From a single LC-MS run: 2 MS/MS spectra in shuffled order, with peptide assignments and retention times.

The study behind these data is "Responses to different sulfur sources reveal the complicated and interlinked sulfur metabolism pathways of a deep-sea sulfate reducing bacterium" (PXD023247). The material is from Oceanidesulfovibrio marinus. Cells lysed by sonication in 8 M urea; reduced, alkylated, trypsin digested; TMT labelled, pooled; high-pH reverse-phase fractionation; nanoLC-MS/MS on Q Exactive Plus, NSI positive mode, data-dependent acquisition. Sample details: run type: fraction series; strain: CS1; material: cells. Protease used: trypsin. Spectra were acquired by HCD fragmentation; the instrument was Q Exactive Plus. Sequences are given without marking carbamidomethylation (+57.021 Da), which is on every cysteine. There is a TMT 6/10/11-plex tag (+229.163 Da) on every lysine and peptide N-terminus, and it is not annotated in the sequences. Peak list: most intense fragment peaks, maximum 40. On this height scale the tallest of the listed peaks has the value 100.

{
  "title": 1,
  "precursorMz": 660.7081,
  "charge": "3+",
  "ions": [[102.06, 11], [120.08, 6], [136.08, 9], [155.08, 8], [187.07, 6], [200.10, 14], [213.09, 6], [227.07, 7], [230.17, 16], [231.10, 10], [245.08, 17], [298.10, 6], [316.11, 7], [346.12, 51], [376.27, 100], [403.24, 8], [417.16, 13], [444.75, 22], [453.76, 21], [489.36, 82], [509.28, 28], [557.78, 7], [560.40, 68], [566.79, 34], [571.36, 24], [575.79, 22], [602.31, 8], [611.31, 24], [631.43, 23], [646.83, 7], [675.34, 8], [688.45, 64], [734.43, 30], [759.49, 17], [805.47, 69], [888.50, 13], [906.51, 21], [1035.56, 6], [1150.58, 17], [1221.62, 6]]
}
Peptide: LLDYATEDAAGAALK 0.99
Assigned peaks: 376.27 is y1; 489.36 is y2; 560.40 is y3; 631.43 is y4; 688.45 is y5; 759.49 is y6; 571.36 is b3; 734.43 is b4; 805.47 is b5; 906.51 is b6; 1035.56 is b7; 1150.58 is b8; 1221.62 is b9; 888.50 is b6-H2O; 187.07 is DA internal; 200.10 is AAG internal; 213.09 is TE-H2O internal; 227.07 is ED-H2O internal; 231.10 is TE internal; 245.08 is ED internal; 298.10 is EDA-H2O internal; 316.11 is EDA internal; 346.12 is TED internal; 417.16 is ATED internal; 102.06 is imm(E); 136.08 is imm(Y); 230.17 is intact tag
RT (min): 47.4

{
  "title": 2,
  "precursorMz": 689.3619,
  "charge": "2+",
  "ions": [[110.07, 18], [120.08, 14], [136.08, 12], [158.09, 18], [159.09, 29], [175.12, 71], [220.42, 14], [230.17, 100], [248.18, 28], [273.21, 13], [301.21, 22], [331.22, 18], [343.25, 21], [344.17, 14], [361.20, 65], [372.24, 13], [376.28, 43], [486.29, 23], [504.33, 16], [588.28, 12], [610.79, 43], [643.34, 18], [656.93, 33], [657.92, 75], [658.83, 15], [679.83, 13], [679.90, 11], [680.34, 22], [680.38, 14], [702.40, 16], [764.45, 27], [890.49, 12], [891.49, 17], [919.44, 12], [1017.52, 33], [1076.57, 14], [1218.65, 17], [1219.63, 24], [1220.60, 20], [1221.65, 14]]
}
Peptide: TLSGNWEWR 0.99
Assigned peaks: 175.12 is y1; 361.20 is y2; 331.22 is b1; 702.40 is b5; 1017.52 is b7; 158.09 is y1-NH3; 344.17 is y2-NH3; 159.09 is imm(W); 230.17 is intact tag
RT (min): 37.0